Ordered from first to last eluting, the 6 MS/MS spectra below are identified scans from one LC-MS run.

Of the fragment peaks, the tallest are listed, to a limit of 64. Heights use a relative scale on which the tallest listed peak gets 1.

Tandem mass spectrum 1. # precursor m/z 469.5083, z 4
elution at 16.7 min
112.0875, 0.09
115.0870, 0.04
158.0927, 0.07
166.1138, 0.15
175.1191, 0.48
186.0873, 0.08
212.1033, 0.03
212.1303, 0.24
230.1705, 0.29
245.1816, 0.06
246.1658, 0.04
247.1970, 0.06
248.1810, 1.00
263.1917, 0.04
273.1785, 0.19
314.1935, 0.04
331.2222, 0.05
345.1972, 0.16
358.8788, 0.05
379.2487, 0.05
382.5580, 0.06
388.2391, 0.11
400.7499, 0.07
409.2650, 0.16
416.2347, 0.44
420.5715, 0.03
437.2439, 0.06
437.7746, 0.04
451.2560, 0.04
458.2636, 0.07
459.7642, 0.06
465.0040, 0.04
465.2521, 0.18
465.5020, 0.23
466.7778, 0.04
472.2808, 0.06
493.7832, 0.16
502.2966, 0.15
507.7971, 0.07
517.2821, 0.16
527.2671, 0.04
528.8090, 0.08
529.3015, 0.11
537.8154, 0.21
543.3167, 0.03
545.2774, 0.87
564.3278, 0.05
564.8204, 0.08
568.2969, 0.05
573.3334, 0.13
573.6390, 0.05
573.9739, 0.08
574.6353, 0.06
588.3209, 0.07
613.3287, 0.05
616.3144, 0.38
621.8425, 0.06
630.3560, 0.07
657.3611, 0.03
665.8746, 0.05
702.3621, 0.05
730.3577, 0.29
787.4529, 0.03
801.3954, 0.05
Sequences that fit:
* [+229.1629]-DAEANAAADK[+229.1629]ERR - 99%
Backbone bonds with an ion: 11 of 12
Neutral mass: 1874.004 Da
Interpreted peaks: 112.0875 immonium R-NH3; 158.0927 y1-NH3+; 166.1138 y2++; 175.1191 y1+; 186.0873 internal-AN; 230.1705 cleaved tag; 273.1785 y4+++; 314.1935 y2-NH3+; 331.2222 y2+; 345.1972 b1+; 358.8788 y7+++; 382.5580 y8+++; 388.2391 a2+; 400.7499 y4-NH3++; 409.2650 y4++; 416.2347 b2+; 420.5715 y9+++; 458.2636 y5-NH3++; 465.0040 prec-H2O++++; 465.2521 prec-NH3++++; 465.5020 prec-NH3++++ isotope; 466.7778 y5++; 493.7832 y6-NH3++; 502.2966 y6++; 517.2821 a3+; 527.2671 b3-H2O+; 528.8090 y7-H2O++; 529.3015 y7-NH3++; 537.8154 y7++; 545.2774 b3+; 564.3278 y8-H2O++; 564.8204 y8-NH3++; 573.3334 y8++; 588.3209 a4+; 616.3144 b4+; 621.8425 y9-NH3++; 630.3560 y9++; 657.3611 y10-NH3++; 665.8746 y10++; 702.3621 a5+; 730.3577 b5+; 801.3954 b6+

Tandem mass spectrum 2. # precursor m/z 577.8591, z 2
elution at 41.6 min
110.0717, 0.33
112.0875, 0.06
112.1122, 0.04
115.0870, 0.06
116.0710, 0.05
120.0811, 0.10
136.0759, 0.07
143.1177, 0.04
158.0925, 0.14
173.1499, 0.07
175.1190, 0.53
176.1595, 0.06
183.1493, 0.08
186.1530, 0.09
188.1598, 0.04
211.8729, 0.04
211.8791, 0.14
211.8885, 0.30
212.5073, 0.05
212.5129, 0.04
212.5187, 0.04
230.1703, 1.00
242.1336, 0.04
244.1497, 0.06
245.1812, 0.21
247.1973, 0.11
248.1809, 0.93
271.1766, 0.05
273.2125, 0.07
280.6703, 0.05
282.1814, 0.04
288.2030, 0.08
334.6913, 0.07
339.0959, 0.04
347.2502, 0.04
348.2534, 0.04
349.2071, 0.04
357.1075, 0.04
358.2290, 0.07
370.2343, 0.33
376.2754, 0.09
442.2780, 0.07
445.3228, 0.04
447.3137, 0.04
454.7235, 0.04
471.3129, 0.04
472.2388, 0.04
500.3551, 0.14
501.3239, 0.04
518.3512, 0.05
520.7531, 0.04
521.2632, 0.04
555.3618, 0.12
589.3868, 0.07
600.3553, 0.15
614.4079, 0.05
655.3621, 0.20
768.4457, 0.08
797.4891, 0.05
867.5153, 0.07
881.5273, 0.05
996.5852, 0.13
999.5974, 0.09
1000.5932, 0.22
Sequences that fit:
* [+229.1629]-QLEPIAVR - 99%
Backbone bonds with an ion: 5 of 7
Neutral mass: 1153.704 Da
Interpreted peaks: 112.0875 immonium R-NH3; 158.0925 y1-NH3+; 175.1190 y1+; 230.1703 cleaved tag; 358.2290 b1+; 471.3129 b2+; 555.3618 y5+; 600.3553 b3+; 797.4891 y7+; 881.5273 b6+

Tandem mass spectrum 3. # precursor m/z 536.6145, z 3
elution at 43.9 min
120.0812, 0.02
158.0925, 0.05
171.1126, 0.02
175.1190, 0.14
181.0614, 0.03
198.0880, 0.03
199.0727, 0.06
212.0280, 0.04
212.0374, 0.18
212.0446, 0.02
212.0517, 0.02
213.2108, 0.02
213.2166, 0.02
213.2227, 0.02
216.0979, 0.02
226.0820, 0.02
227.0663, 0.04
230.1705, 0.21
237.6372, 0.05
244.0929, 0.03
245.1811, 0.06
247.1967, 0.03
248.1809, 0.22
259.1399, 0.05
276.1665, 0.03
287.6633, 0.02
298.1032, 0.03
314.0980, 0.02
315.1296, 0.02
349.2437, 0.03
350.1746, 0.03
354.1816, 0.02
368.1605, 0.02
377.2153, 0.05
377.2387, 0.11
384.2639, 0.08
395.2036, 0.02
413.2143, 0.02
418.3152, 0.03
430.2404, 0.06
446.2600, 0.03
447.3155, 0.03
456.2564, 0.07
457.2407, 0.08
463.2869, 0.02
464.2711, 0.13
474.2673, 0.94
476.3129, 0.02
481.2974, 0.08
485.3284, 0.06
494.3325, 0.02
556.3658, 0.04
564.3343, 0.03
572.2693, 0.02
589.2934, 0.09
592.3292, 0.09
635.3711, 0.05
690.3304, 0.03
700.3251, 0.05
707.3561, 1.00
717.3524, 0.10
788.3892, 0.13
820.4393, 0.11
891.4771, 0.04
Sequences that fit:
* [+229.1629]-FSQDLAQDPTTR - 99%
Backbone bonds with an ion: 11 of 11
Taxon: Synechococcus elongatus
Neutral mass: 1606.822 Da
Interpreted peaks: 120.0812 immonium F; 158.0925 y1-NH3+; 175.1190 y1+; 198.0880 internal-SQ-H2O; 216.0979 internal-SQ; 230.1705 cleaved tag; 237.6372 y4++; 244.0929 internal-QD; 259.1399 y2-NH3+; 276.1665 y2+; 315.1296 internal-AQD; 349.2437 a1+; 350.1746 y6-H2O++; 377.2153 y3+; 377.2387 b1+; 446.2600 b2-H2O+; 456.2564 y4-H2O+; 457.2407 y4-NH3+; 464.2711 b2+; 474.2673 y4+; 564.3343 a3+; 572.2693 y5-NH3+; 589.2934 y5+; 592.3292 b3+; 690.3304 b4-NH3+; 700.3251 y6-NH3+; 707.3561 b4+; 717.3524 y6+; 788.3892 y7+; 820.4393 b5+; 891.4771 b6+

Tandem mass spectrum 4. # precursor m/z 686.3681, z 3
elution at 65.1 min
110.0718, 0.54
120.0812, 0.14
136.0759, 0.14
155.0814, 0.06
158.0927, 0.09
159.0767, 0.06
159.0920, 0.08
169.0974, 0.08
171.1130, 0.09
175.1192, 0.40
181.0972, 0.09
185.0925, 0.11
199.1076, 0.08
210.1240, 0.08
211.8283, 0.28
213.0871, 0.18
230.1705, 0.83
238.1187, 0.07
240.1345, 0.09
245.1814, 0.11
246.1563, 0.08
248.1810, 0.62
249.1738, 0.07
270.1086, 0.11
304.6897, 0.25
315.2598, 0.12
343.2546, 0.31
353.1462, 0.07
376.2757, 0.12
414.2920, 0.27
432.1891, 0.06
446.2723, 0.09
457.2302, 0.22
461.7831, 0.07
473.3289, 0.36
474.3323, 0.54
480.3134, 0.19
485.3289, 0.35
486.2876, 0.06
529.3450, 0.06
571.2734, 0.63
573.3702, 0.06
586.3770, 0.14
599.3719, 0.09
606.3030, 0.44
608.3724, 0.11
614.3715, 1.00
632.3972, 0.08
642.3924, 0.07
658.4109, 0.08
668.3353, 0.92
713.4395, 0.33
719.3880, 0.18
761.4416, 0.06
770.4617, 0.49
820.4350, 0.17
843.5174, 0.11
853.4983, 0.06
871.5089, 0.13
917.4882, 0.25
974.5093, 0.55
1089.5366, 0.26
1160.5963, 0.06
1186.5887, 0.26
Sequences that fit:
* [+229.1629]-IAAEVGTPDGPTIC[+57.0215]SLAR - 99%
Backbone bonds with an ion: 16 of 17
Neutral mass: 2056.082 Da
Interpreted peaks: 155.0814 internal-GP; 158.0927 y1-NH3+; 159.0767 internal-GT; 171.1130 internal-TP-CO; 175.1192 y1+; 181.0972 internal-TP-H2O; 185.0925 internal-PD-CO; 199.1076 internal-TP; 213.0871 internal-PD; 230.1705 cleaved tag; 246.1563 y2+; 270.1086 internal-PDG; 315.2598 a1+; 343.2546 b1+; 414.2920 b2+; 432.1891 internal-C[+57.0215]SLA; 446.2723 y4+; 485.3289 b3+; 586.3770 a4+; 606.3030 y5+; 614.3715 b4+; 713.4395 b5+; 719.3880 y6+; 770.4617 b6+; 820.4350 y7+; 843.5174 a7+; 853.4983 b7-H2O+; 871.5089 b7+; 917.4882 y8+; 974.5093 y9+; 1089.5366 y10+; 1186.5887 y11+

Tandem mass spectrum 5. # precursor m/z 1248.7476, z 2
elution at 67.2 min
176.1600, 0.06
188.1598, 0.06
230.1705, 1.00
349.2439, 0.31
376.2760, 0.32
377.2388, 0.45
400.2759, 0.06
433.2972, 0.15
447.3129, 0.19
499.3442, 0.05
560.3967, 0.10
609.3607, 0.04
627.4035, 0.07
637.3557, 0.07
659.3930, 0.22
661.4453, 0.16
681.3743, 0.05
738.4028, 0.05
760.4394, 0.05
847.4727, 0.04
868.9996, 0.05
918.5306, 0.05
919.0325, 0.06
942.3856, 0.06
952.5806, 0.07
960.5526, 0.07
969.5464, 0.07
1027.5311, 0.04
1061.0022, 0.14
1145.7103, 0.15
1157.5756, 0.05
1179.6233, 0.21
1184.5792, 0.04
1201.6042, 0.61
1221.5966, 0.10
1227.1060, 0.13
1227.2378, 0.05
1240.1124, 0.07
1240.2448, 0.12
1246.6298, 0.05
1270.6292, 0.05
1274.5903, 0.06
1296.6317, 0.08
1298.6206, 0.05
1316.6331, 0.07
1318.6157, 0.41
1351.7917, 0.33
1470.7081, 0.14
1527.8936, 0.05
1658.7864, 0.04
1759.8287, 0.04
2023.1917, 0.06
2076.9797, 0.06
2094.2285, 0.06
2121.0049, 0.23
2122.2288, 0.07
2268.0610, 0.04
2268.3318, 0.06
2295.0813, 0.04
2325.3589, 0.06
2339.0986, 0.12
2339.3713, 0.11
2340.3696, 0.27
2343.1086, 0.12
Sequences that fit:
* [+229.1629]-GLVQSVRPLGDGSGLAVTIAK[+229.1629] - 99%
Backbone bonds with an ion: 10 of 20
Taxon: Synechococcus elongatus
Neutral mass: 2495.481 Da
Interpreted peaks: 230.1705 cleaved tag; 376.2760 y1+; 400.2759 b2+; 447.3129 y2+; 499.3442 b3+; 560.3967 y3+; 627.4035 b4+; 661.4453 y4+; 868.9996 b16++; 918.5306 b17++; 919.0325 b17++ isotope; 952.5806 b7-NH3+; 1145.7103 y10+; 1240.2448 prec-NH3++; 1351.7917 b11+; 1527.8936 y14+

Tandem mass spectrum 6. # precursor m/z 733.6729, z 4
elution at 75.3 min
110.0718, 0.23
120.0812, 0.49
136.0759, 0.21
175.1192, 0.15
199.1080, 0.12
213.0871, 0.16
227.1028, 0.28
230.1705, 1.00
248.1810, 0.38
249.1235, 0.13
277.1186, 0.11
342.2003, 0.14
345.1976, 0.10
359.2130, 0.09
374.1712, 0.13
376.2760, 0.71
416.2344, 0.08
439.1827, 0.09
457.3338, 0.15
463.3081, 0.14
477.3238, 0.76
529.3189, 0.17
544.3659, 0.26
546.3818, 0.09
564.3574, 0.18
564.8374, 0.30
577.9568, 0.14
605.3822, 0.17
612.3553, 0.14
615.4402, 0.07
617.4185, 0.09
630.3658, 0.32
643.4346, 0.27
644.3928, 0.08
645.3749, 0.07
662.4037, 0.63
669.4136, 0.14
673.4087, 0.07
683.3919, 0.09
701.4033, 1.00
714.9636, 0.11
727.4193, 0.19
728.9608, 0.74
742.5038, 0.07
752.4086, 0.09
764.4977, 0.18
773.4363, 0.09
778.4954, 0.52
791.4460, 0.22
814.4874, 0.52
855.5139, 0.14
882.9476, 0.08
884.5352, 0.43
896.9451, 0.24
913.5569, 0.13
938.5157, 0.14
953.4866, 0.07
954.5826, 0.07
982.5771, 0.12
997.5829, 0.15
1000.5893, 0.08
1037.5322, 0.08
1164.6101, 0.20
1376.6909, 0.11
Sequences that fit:
* [+229.1629]-EGLTAIVSVK[+229.1629]VPDPEFEGQTK[+229.1629] - 99%
Backbone bonds with an ion: 17 of 20
Neutral mass: 2930.662 Da
Interpreted peaks: 120.0812 immonium F; 199.1080 internal-PE-CO; 213.0871 internal-PD; 227.1028 internal-PE; 230.1705 cleaved tag; 249.1235 internal-EF-CO; 277.1186 internal-EF; 359.2130 b1+; 374.1712 internal-PEF; 376.2760 y1+; 416.2344 b2+; 439.1827 internal-PDPE; 457.3338 internal-VK[+229.1629]; 477.3238 y2+; 529.3189 b3+; 544.3659 internal-SVK[+229.1629]; 605.3822 y3+; 612.3553 b4-H2O+; 630.3658 b4+; 643.4346 internal-VSVK[+229.1629]; 644.3928 y4-H2O+; 645.3749 y4-NH3+; 662.4037 y4+; 669.4136 internal-K[+229.1629]VPD; 673.4087 a5+; 683.3919 b5-H2O+; 701.4033 b5+; 728.9608 b10++; 773.4363 y5-H2O+; 778.4954 b11++; 791.4460 y5+; 814.4874 b6+; 884.5352 b13++; 913.5569 b7+; 938.5157 y6+; 982.5771 b8-H2O+; 997.5829 b15++; 1000.5893 b8+; 1164.6101 y8+; 1376.6909 y10+

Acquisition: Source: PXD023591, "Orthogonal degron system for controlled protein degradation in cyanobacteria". Taxonomy: Synechococcus elongatus PCC 7942 = FACHB-805. The study installs and optimizes an orthogonal degron system for inducible, controlled protein degradation in the cyanobacterium Synechococcus elongatus PCC 7942. Proteome-wide effects were assessed by TMT-labelled quantitative proteomics comparing uninduced cultures with cultures induced for 2 h and 4 h, three replicates each, all multiplexed in one run. Sample conditions: strain: PCC 7942; method: TMT labelling, nanoLC-MS/MS Q Exactive HF-X, HCD DDA; mixed conditions: uninduced, 2 h induced, 4 h induced degron system (3 replicates each). The proteins were cleaved with trypsin.